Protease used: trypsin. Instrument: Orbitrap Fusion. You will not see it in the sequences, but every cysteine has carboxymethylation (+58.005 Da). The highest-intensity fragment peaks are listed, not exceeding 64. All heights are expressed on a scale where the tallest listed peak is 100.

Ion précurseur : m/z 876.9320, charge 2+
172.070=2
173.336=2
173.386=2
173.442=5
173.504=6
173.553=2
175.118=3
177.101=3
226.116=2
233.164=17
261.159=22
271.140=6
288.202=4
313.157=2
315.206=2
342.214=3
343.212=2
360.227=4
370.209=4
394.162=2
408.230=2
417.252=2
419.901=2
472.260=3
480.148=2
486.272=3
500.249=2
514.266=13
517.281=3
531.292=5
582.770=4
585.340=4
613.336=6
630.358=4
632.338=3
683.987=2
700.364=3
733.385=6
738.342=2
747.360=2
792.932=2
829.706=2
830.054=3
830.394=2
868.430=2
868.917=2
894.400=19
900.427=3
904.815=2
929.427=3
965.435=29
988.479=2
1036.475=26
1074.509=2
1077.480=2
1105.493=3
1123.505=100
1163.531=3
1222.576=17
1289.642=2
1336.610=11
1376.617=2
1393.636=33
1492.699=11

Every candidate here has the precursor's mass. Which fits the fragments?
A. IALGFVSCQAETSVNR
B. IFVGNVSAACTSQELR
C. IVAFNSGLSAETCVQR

(B)
Looking at matched b and y ions, we get 1 for A, 17 for B and 2 for C.

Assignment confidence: 0.99
Peak identities: 1123.505 -> y10, 1393.636 -> y13, 965.435 -> y8, 1036.475 -> y9, 261.159 -> b2, 894.400 -> y7, 233.164 -> a2, 1222.576 -> y11, 514.266 -> b5-NH3, 1336.610 -> b13, 1492.699 -> y14, 613.336 -> b6-NH3, 733.385 -> y6, 271.140 -> internal-VGN, 531.292 -> b5, 370.209 -> internal-VGNV, 360.227 -> b3, 288.202 -> y2, 630.358 -> b6, 632.338 -> y5, 1105.493 -> y10-H2O, 700.364 -> b7-NH3, 342.214 -> b3-H2O, 175.118 -> y1, 1376.617 -> y13-NH3, 868.430 -> precursor-NH3^2+, 738.342 -> y14-NH3^2+, 417.252 -> b4, 172.070 -> internal-GN